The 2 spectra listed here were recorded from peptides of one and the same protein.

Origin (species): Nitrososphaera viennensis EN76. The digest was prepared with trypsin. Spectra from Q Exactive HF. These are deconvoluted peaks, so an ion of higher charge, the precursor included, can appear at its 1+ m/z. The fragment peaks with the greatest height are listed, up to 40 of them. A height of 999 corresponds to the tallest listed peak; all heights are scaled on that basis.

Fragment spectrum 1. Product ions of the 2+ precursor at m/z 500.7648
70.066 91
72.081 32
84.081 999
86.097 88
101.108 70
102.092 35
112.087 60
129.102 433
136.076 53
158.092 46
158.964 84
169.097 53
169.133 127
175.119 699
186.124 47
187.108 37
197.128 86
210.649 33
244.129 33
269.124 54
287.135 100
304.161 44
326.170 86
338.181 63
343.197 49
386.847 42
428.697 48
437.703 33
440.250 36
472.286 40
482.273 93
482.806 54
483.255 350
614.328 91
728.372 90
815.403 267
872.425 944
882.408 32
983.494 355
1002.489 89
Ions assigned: 175.119 -> y1 | 338.181 -> y2 | 614.328 -> y4 | 728.372 -> y5 | 815.403 -> y6 | 872.425 -> y7 | 186.124 -> b2 | 158.092 -> y1-NH3 | 169.097 -> b2-NH3 | 482.273 -> b5-H2O | 483.255 -> b5-NH3 | 101.108 -> a1 | 84.081 -> Imm-K-NH3 | 86.097 -> Imm-L/I | 112.087 -> Imm-R-NH3 | 136.076 -> Imm-Y
Sequences that fit:
1) KGSNIYYR	confident, 99%

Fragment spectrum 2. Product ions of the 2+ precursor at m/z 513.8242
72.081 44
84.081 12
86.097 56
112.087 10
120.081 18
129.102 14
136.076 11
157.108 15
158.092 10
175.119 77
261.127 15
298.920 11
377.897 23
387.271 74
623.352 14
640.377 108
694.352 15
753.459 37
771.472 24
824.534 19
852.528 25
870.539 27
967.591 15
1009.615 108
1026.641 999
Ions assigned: 175.119 -> y1 | 387.271 -> y3 | 771.472 -> y7 | 870.539 -> y8 | 640.377 -> b6 | 753.459 -> b7 | 852.528 -> b8 | 157.108 -> y1-H2O | 158.092 -> y1-NH3 | 623.352 -> b6-NH3 | 824.534 -> a8 | 1026.641 -> prec | 72.081 -> Imm-V | 86.097 -> Imm-L/I | 112.087 -> Imm-R-NH3
Sequences that fit:
1) RVVLGDLVR	confident, 99%

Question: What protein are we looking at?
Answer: Uncharacterized protein (NVIE_017570, A0A060HLC3).

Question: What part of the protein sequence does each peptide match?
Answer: RVVLGDLVR (262-270), KGSNIYYR (424-431).

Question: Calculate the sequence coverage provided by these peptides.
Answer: 17 of the 554 residues, or 3%.